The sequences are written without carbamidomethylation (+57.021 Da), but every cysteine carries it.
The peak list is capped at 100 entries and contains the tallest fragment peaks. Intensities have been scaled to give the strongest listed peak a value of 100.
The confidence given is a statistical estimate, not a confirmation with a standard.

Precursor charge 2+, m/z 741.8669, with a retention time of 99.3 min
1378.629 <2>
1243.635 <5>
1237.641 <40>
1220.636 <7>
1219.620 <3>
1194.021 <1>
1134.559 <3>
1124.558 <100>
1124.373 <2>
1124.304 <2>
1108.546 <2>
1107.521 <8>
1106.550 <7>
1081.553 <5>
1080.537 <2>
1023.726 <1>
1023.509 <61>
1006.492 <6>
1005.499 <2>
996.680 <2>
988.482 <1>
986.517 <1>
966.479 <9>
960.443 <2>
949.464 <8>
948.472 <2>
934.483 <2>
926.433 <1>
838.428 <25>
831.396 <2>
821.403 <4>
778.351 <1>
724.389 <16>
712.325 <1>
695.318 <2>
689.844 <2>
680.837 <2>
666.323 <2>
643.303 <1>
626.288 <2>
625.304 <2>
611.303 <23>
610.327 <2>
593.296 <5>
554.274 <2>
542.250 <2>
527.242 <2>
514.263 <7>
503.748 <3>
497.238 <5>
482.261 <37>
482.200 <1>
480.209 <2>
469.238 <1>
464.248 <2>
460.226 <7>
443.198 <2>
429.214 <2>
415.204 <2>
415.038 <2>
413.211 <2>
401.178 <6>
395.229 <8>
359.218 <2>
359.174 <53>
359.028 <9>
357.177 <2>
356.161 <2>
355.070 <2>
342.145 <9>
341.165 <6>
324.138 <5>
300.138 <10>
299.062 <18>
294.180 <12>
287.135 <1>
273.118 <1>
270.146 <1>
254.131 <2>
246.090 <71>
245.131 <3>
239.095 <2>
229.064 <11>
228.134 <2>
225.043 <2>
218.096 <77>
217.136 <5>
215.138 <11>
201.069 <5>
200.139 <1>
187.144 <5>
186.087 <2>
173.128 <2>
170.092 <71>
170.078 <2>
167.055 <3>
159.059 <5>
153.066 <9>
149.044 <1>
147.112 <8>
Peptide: NMLTGQNLESTFK
Chance of being right: 99%
Modified residues: none
Calculated mass: 1481.7184 Da
Intensity explained: 72%
Backbone bonds with an ion: 10 of 12
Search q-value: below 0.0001
Protein's organism: Bdellovibrio bacteriovorus
Measured neutral mass: 1481.719 Da
Residues the ladder does not order: N1-M2, G5-Q6
Peak labels:
* 147.112 = y1
* 186.087 = internal GQ
* 187.144 = internal LT-CO
* 200.139 = internal NL-CO
* 215.138 = internal LT
* 217.136 = internal ML-CO
* 218.096 = a2
* 228.134 = internal NL
* 229.064 = b2-NH3
* 245.131 = internal ML
* 246.090 = b2
* 287.135 = internal TGQ
* 294.180 = y2
* 341.165 = b3-H2O
* 342.145 = b3-NH3
* 357.177 = internal NLE
* 359.174 = b3
* 395.229 = y3
* 401.178 = internal TGQN
* 413.211 = internal GQNL
* 443.198 = b4-NH3
* 460.226 = b4
* 464.248 = y4-H2O
* 482.261 = y4
* 503.748 = y9-NH3^2
* 554.274 = y10-NH3^2
* 593.296 = y5-H2O
* 611.303 = y5
* 724.389 = y6
* 821.403 = y7-NH3
* 838.428 = y7
* 948.472 = y8-H2O
* 949.464 = y8-NH3
* 1005.499 = y9-H2O
* 1006.492 = y9-NH3
* 1023.509 = y9
* 1106.550 = y10-H2O
* 1107.521 = y10-NH3
* 1124.558 = y10
* 1219.620 = y11-H2O
* 1237.641 = y11

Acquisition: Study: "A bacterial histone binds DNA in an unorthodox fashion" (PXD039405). Conditions of this sample: organism: Bdellovibrio bacteriovorus; material: cells; extract: whole cell extract; method: Q Exactive, HCD, 120 min gradient. The proteins had been digested by trypsin. Fragmentation by HCD.